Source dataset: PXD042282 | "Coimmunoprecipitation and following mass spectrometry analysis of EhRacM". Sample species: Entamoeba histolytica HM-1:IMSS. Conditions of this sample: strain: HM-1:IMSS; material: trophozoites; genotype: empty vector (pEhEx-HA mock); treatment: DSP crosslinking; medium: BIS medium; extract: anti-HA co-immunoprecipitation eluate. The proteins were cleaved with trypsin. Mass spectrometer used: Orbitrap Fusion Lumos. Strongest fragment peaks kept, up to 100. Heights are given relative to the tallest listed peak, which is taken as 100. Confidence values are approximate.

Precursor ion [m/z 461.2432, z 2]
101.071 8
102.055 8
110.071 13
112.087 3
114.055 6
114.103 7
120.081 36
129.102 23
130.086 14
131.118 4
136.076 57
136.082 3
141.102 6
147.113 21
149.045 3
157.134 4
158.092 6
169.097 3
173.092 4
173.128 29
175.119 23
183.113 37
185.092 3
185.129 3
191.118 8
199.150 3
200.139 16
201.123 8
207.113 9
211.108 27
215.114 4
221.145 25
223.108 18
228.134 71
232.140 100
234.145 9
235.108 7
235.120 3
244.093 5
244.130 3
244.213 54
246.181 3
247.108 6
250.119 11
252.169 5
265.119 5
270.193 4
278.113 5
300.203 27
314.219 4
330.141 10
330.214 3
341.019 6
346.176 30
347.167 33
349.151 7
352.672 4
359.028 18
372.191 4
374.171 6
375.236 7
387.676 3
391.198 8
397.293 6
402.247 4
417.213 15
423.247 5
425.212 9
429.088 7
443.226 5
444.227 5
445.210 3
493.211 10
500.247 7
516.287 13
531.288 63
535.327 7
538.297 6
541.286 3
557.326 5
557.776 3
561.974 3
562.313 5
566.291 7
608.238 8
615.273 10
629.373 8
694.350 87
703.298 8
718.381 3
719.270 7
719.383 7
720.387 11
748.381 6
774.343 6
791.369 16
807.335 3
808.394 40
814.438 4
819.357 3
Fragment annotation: 112.087 is imm(R-NH3) | 136.076 is imm(Y) | 157.134 is int. AL-CO | 158.092 is y1-NH3 | 175.119 is y1 | 185.129 is int. AL | 200.139 is a2 | 207.113 is int. YA-CO | 211.108 is b2-NH3 | 215.114 is y2-NH3 | 228.134 is b2 | 232.140 is y2 | 235.108 is int. YA | 250.119 is int. NY-CO | 278.113 is int. NY | 330.141 is y3-NH3 | 347.167 is y3 | 349.151 is int. NYA | 374.171 is b3-NH3 | 391.198 is b3 | 443.226 is y4-NH3 | 444.227 is b4-H2O | 445.210 is b4-NH3 | 531.288 is y5 | 694.350 is y6 | 791.369 is y7-NH3 | 808.394 is y7
Assignment: LNYALN(+0.98)GR
Conf.: 0.99
Molecular formula: C40H64N12O13 | Precursor mass error: +0.3 ppm | Backbone bonds with an ion: 6 of 7 | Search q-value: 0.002 | Neutral mass: 920.472 Da